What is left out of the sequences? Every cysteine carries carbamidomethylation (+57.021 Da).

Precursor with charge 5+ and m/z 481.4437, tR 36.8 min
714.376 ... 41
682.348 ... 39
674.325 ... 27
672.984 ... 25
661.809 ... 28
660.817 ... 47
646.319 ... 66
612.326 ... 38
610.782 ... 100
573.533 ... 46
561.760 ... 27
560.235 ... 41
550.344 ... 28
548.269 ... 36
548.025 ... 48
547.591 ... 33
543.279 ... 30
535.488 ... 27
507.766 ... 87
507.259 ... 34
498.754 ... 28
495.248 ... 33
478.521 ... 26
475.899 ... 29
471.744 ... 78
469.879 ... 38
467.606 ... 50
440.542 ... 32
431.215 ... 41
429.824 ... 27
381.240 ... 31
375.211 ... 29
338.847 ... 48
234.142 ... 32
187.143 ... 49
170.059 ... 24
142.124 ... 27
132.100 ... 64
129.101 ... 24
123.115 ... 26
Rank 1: unidentified

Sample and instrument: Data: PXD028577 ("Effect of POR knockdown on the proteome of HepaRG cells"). Source species: Homo sapiens. Proteomic effects of CRISPR/Cas9-mediated POR knockdown in the human hepatic cell line HepaRG were studied. Two independent POR knockdown lines were compared with a vector control line using label-free LC-MS/MS, with three biological replicates each. Experimental condition: strain: HepaRG; material: differentiated HepaRG cells; genotype: vector control. Proteolytic enzyme: trypsin. Data acquired on 6550 iFunnel Q-TOF LC/MS.